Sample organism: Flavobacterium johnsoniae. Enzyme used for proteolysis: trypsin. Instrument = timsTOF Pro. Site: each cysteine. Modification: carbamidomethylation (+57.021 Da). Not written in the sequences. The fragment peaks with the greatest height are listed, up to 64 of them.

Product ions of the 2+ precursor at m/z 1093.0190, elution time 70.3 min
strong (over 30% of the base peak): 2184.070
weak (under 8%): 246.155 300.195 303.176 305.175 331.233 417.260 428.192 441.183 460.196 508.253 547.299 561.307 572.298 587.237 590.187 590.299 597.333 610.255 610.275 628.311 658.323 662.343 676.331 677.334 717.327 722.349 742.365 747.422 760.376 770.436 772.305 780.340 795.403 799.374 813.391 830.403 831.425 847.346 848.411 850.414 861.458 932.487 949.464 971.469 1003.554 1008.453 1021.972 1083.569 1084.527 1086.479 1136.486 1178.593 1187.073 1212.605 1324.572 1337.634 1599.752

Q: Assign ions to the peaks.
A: 547.30 y5, 658.32 b7-H2O, 848.41 b9, 1337.63 y13, 747.42 y7, 1084.53 parent-NH3^2, 861.46 y8, 1008.45 b10, 830.40 b9-H2O, 676.33 b7, 949.46 y19^2, 303.18 y3, 1324.57 b14, 246.16 y2, 932.49 y9, 1003.55 y10

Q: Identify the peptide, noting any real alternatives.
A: GMVSTISTACSSAANSIMLGAR (very high, 99%)

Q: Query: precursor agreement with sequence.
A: Expected m/z 1093.0241; deviation -4.7 ppm.